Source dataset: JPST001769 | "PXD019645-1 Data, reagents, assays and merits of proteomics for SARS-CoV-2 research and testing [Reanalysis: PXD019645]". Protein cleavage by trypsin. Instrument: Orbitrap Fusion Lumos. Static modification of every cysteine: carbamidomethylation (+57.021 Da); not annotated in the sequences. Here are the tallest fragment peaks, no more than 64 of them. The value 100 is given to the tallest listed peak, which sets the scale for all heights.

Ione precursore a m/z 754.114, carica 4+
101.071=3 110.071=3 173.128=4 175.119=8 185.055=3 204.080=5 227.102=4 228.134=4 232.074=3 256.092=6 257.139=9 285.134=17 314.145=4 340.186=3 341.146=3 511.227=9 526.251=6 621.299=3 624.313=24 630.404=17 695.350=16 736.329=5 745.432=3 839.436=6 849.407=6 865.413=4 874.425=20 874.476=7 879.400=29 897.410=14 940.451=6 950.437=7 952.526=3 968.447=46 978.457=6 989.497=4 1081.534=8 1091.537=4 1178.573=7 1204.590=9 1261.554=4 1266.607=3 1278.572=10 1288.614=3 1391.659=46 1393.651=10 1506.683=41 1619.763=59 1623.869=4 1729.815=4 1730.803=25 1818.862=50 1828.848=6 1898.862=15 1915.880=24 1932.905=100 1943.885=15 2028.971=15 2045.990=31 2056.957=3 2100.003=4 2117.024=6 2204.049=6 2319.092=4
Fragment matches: y1 +R at 175.119 | y5 at 630.404 | y6 +D at 745.432 | y7 +E at 874.476 | y8 +D at 989.497 | y10 +CE at 1278.572 | y11 +L at 1391.659 | y12 +D at 1506.683 | y13 +L at 1619.763 | y15 +AQ at 1818.862 | y16 +N at 1932.905 | y17 +I at 2045.990 | y18 +A at 2117.024 | y19 +S at 2204.049 | y20 +D at 2319.092 | b2 +HF at 285.134 | b4 +PE at 511.227 | b5 +L at 624.313 | b6 +A at 695.350 | b8 +DS at 897.410 | b9 +A at 968.447 | b10 +I at 1081.534 | b12 +NA at 1266.607 | y10-NH3 at 1261.554 | y14-H2O at 1729.815 | y14-NH3 at 1730.803 | y14-H2O²⁺ at 865.413 | y16-NH3 at 1915.880 | y17-NH3 at 2028.971 | y18-NH3 at 2100.003 | b8-H2O at 879.400 | b9-H2O at 950.437 | a2 at 257.139 | a9 at 940.451 | int PE at 227.102 | int IN at 228.134 | int NAQ at 314.145 | int PEL at 340.186 | int PELAD at 526.251 | imm(Q) at 101.071 | imm(H) at 110.071
Likeliest peptide: HFPELADSAINAQLDLCEDEDVSIRR [firm]
Mods: only the fixed ones; Molecular formula: C127H201N37O46S; Neutral mass: 3012.427 Da; Stretches of unproven order: H1-F2, P3-E4, C17-E18, V22-R25